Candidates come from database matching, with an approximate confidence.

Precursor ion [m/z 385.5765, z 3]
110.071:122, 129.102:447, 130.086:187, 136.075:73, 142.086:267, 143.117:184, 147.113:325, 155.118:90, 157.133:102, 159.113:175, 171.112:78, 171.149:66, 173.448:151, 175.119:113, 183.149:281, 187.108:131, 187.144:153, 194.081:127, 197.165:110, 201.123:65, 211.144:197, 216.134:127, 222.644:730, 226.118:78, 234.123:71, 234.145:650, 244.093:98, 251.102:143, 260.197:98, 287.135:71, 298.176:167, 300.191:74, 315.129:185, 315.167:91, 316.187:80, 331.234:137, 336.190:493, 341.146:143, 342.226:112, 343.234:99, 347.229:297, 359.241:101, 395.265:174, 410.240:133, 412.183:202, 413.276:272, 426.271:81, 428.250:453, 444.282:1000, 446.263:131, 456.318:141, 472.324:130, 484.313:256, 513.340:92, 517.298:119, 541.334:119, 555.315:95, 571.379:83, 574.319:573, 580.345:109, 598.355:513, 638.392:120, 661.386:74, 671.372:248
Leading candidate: AVKELGIPLSK 0.99
Molecular formula: C53H95N13O15
Calculated mass: 1153.7071 Da
Error: +0.5 ppm
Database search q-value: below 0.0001
Identified fragments:
- y1-H2O, 129.102
- y1-NH3, 130.086
- a2, 143.117
- y1, 147.113
- b2, 171.112
- y2-H2O, 216.134
- y4++, 222.644
- y2, 234.145
- int(PLS), 298.176
- y3, 347.229
- b4-H2O, 410.240
- y4-H2O, 426.271
- b4, 428.250
- y4, 444.282
- a5, 513.340
- b5, 541.334
- b6-H2O, 580.345
- b6, 598.355

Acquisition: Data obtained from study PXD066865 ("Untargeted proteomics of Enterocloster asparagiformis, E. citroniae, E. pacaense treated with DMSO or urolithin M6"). Sample conditions: material: cell lysate; treatment: vehicle (DMSO); time: 4 h. Proteolysis: trypsin. Measurements were performed with Orbitrap Fusion as the instrument.